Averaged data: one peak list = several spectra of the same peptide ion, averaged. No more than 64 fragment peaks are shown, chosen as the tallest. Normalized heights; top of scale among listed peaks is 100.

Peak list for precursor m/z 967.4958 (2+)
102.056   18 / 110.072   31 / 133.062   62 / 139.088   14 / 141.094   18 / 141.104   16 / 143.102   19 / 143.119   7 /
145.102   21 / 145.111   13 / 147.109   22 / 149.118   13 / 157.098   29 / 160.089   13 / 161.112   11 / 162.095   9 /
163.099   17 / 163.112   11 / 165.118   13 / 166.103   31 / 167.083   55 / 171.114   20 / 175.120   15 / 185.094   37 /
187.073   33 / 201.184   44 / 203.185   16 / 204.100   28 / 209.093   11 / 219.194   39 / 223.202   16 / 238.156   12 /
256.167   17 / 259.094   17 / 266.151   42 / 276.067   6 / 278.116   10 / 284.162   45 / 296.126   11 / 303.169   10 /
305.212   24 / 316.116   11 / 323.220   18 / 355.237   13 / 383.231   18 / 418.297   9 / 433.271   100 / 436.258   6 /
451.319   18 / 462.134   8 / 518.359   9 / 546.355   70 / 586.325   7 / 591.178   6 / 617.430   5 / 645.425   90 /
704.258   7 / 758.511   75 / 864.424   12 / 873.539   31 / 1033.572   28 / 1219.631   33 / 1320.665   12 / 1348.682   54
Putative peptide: (+304.21)-QIVLN(+0.98)C(+57.02)GEEPSVVAN
ID confidence: 99%
Modified residues: an iTRAQ 8-plex tag on the N-terminus, deamidation on N5 and carbamidomethylation on C6; Chemical formula: C75[13C]7H136N21[15N]O29S; Intensity explained: 63%; Backbone bonds with an ion: 11 of 14; From protein: Chaperonin GroEL (groEL, P0A6F5); Residues: 453-467; Taxon: Escherichia coli
Fragment matches: b1 at 433.271; b3 at 645.425; b4 at 758.511; b2 at 546.355; y1 at 133.062; internal PS-H2O at 167.083; b9 at 1348.682; internal PSV at 284.162; internal PSV-H2O at 266.151; internal PS at 185.094; b8 at 1219.631; y2-NH3 at 187.073; b5 at 873.539; internal PS-CO at 157.098; b6 at 1033.572; y2 at 204.100; cleaved tag at 305.212; internal VA at 171.114; internal PSVV at 383.231; imm E at 102.056; internal EE at 259.094; internal GEE at 316.116; y3 at 303.169; a2 at 518.359; internal N(+0.98)C(+57.02)GE at 462.134; internal VA-CO at 143.119; y6 at 586.325; internal N(+0.98)C(+57.02) at 276.067; a3 at 617.430

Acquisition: Sampled organism(s): Escherichia coli. The technique used to fragment the peptides was HCD.